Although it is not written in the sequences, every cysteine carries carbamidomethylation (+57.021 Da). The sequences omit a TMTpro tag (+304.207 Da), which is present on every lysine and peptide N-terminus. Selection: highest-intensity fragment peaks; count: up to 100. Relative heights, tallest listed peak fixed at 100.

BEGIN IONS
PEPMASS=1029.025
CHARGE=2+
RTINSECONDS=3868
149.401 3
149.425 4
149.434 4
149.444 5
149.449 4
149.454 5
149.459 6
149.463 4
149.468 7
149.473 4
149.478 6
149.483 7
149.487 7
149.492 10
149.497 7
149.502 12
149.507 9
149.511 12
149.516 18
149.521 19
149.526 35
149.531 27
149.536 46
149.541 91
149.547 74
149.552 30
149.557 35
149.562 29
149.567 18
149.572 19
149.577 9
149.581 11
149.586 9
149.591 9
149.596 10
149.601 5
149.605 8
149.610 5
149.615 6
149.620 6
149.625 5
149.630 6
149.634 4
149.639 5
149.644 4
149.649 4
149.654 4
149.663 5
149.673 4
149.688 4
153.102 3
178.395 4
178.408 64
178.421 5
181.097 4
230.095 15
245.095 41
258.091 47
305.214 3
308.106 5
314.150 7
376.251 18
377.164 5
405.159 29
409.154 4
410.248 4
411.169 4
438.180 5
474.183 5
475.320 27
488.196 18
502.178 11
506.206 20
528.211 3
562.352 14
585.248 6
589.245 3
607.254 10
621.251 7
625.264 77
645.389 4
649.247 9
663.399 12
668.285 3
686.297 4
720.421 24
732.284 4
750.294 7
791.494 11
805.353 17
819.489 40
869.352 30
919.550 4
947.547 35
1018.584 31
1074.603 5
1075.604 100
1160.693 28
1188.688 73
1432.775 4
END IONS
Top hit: AVSTGVQAGIPM(+15.99)PCFTT
Conf.: probable
Formula: C83[13C]7H146N20[15N]2O28S2; Matched intensity: 41%; Backbone bonds with an ion: 12 of 16; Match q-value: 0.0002; Measured neutral mass: 2056.035 Da; Order not shown by the fragments: P11-M12, C14-T17
Peak labels: 1075.604: b9, 625.264: y5, 1188.688: b10, 819.489: b6, 947.547: b7, 1018.584: b8, 869.352: y7, 405.159: internal PCF, 1160.693: a10, 475.320: b2, 720.421: b5, 506.206: internal PCFT, 376.251: b1, 805.353: y7-CH4SO, 562.352: b3, 663.399: b4, 791.494: a6, 502.178: internal PM(+15.99)PC, 607.254: y5-H2O, 649.247: internal PM(+15.99)PCF, 750.294: internal PM(+15.99)PCFT, 1432.775: b12, 645.389: b4-H2O, 919.550: a7, 409.154: internal CFT, 305.214: whole tag, 528.211: y4

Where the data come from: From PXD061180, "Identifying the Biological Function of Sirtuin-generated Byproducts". Origin (species): Homo sapiens. Sample details: strain: HCT116; material: cell lysate; extract: soluble fraction after 48-58 °C heat gradient; multiplexed treatments: water control, O-acetyl-ADP-ribose, ADP-ribose, nicotinamide, NAD, AMP (1 mM each). Proteolytic enzyme: trypsin. Fragmentation was carried out by HCD, with Orbitrap Fusion Lumos as the instrument.